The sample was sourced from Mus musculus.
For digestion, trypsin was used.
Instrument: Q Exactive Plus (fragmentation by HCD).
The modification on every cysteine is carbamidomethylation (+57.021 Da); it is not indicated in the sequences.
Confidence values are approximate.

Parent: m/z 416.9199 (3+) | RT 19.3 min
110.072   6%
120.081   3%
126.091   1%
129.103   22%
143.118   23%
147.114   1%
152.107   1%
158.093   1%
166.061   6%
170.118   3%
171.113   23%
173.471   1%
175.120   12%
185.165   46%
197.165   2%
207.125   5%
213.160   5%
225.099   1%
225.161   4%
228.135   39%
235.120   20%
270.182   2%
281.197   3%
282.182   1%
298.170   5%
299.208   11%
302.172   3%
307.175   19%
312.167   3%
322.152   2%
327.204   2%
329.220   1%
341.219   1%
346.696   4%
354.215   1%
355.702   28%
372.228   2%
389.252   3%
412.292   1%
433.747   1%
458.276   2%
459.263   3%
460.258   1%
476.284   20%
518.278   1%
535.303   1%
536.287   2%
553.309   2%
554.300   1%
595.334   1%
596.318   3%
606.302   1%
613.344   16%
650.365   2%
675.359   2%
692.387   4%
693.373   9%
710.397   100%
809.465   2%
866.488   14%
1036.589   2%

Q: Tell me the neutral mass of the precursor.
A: First m/z − 1.00728, then × 3: 1247.738 Da.

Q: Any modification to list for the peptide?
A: Yes, this peptide carries hydroxyisobutyrylation on K10.

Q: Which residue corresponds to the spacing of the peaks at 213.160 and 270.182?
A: A residue mass of 57.021, that of glycine (G), matches the observed gap of 57.022.

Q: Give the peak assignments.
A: 175.120 = y1 +R | 389.252 = y2 +K(hib) | 476.284 = y3 +S | 613.344 = y4 +H | 307.175 = y4^2 | 710.397 = y5 +P | 355.702 = y5^2 | 809.465 = y6 +V | 866.488 = y7 +G | 433.747 = y7^2 | 1036.589 = y9 +GL | 213.160 = b2 +VI | 270.182 = b3 +G | 158.093 = y1-NH3 | 372.228 = y2-NH3 | 458.276 = y3-H2O | 459.263 = y3-NH3 | 595.334 = y4-H2O | 596.318 = y4-NH3 | 298.170 = y4-H2O^2 | 692.387 = y5-H2O | 693.373 = y5-NH3 | 346.696 = y5-H2O^2 | 185.165 = a2 | 143.118 = int IG-CO | 171.113 = int IG | 207.125 = int PH-CO | 225.099 = int HS | 228.135 = int GLG | 235.120 = int PH | 302.172 = int SK(hib) | 322.152 = int PHS | 327.204 = int GLGV | 341.219 = int IGLG | 536.287 = int PHSK(hib) | 110.072 = imm. H

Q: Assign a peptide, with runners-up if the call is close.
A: VIGLGVPHSK(hib)R (90%)

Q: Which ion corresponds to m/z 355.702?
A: What appears at m/z 355.702 is y5^2, namely the last 5 residues (PHSKR), charge 2+.

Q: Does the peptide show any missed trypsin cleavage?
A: There are none.

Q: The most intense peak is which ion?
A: The peak at m/z 710.397 is assigned to y5, which represents the last 5 residues (PHSKR), charge 1+.